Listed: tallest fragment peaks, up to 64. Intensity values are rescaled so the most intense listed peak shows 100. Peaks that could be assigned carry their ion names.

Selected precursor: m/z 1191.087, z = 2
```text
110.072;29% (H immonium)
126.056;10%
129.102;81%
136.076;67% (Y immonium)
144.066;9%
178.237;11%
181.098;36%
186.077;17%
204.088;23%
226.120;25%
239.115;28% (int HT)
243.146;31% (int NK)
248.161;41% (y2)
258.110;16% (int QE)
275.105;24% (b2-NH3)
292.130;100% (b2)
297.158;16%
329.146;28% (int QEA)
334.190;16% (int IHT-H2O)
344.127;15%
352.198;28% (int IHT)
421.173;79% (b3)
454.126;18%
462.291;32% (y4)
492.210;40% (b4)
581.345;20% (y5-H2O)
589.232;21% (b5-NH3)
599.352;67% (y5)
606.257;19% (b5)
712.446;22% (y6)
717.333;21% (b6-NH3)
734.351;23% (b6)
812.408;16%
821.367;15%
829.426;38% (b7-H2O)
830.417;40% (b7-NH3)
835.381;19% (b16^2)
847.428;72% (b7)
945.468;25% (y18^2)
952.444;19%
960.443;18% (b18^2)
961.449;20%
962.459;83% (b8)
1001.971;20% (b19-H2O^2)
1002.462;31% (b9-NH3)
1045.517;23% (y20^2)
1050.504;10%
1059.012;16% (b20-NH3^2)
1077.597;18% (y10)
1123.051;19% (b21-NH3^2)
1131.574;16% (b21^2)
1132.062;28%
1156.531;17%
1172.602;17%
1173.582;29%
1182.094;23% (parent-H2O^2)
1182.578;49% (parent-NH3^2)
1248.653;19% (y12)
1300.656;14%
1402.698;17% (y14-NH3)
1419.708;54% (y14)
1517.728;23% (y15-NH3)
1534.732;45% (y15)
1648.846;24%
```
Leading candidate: YQEANKLDGNGNGNGHIHTIKT - almost certain, 99%
Explained intensity: 75%
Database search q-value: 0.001
Neutral mass: 2380.159 Da
Order taken from the database: Y1-Q2, G9-N10, G11-N12, G13-H16, T19-I20

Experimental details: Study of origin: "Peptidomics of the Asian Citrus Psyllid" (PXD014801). The sample analysed here came from Diaphorina citri. The study develops methods to extract endogenous peptides from the Asian citrus psyllid, the insect vector of the bacteria causing Huanglongbing, and describes its native peptidome with a focus on candidate neuropeptides. Phenol, chloroform/methanol and TCA/acetone extraction methods were compared. Protease treatment was omitted before the peptides were measured. Acquired on Orbitrap Fusion Lumos.